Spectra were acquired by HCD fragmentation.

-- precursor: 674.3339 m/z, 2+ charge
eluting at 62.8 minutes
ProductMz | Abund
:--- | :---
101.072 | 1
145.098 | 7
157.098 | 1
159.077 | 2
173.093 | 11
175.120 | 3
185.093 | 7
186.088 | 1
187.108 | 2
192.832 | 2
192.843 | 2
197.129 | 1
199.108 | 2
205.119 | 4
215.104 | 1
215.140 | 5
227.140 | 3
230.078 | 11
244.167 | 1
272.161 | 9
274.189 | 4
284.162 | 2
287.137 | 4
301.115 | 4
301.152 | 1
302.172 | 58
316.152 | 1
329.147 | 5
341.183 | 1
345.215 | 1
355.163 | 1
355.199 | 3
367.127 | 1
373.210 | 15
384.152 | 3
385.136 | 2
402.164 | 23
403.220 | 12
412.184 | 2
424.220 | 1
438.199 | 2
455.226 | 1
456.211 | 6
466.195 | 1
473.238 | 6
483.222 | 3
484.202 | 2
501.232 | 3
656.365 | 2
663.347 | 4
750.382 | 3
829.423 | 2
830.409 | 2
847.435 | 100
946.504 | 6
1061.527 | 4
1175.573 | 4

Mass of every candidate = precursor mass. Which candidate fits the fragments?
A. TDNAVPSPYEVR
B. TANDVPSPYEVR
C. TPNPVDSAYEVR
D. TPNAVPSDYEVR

Choice B, TANDVPSPYEVR. b and y ions matched to peaks: 9 for A, 13 for B, 3 for C and 3 for D.

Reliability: very high
Marked peaks: 847.435 (y7), 402.164 (b4), 173.093 (b2), 230.078 (int. ND), 185.093 (int. PS), 145.098 (a2), 473.238 (a5), 946.504 (y8), 329.147 (int. NDV), 1175.573 (y10), 301.115 (int. AND), 287.137 (b3), 663.347 (y5), 274.189 (y2), 1061.527 (y9), 384.152 (b4-H2O), 750.382 (y6), 501.232 (b5), 483.222 (b5-H2O), 175.120 (y1), 385.136 (b4-NH3), 484.202 (b5-NH3), 829.423 (y7-H2O), 284.162 (int. VPS), 187.108 (int. DV-CO), 830.409 (y7-NH3), 424.220 (y7^2), 186.088 (int. AN), 157.098 (int. PS-CO), 197.129 (int. VP), 215.104 (int. DV)